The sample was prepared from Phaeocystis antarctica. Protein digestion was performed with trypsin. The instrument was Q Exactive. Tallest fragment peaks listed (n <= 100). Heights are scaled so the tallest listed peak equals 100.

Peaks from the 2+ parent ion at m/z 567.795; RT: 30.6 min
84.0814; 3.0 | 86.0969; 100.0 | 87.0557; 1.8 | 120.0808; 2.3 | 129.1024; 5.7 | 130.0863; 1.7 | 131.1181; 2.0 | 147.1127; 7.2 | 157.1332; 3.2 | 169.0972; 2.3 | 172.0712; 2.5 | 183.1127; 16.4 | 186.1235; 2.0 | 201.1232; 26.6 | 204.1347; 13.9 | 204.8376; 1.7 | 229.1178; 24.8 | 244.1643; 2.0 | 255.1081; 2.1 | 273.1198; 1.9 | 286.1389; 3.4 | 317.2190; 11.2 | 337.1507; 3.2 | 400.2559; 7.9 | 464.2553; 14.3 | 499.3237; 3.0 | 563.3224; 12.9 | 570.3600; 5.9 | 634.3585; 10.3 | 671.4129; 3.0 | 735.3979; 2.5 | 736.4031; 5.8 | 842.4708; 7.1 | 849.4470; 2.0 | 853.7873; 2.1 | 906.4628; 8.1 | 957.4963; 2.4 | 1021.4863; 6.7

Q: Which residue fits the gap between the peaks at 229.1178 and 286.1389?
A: The interval measures 57.0211 and matches glycine (G), residue mass 57.0215.

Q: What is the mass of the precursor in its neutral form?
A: The neutral mass is 1133.575 Da, from (m/z − 1.00728) × 2.

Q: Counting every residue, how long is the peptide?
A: The peptide is 11 residues long.

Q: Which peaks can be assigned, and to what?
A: y1 = 147.1127 | y2 = 204.1347 | y3 = 317.2190 | y4 = 464.2553 | y5 = 563.3224 | y6 = 634.3585 | y7 = 735.3979 | y8 = 849.4470 | y9 = 906.4628 | y10 = 1021.4863 | b2 = 229.1178 | b3 = 286.1389 | y1-H2O = 129.1024 | y1-NH3 = 130.0863 | y2-H2O = 186.1235 | y4-CH4SO = 400.2559 | y5-CH4SO = 499.3237 | y6-CH4SO = 570.3600 | y9-CH4SO = 842.4708 | y10-CH4SO = 957.4963 | a2 = 201.1232 | int GN = 172.0712 | int GNT-H2O = 255.1081 | int GNT = 273.1198 | immonium K-NH3 = 84.0814 | immonium L/I = 86.0969 | immonium N = 87.0557

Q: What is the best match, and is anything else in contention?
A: LDGNTAVM(ox)LGK
Estimated confidence: 99%